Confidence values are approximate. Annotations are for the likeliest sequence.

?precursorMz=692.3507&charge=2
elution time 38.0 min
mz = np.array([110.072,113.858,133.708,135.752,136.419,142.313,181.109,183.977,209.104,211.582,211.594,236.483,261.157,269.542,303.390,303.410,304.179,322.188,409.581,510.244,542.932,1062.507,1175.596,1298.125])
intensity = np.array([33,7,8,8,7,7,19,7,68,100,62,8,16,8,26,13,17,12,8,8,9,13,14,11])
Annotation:
- y2, 261.16
- y10, 1062.51
- y11, 1175.60
- b2, 209.10
- b3, 322.19
- b3-H2O, 304.18
- a2, 181.11
- Imm-H, 110.07
Top candidate: HAIGESEGKVDNK - fairly high
Mods: none
Molecular formula: C57H94N18O22
Calculated mass: 1382.6790 Da
Taxon: Drosophila melanogaster

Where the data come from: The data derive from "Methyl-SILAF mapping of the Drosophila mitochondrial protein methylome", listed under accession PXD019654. Sample: Drosophila melanogaster. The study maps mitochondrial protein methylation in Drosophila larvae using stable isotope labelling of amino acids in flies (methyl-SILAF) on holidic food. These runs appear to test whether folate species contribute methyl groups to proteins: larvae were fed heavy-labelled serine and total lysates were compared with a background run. Protease for the digest: trypsin. Fragmentation: HCD.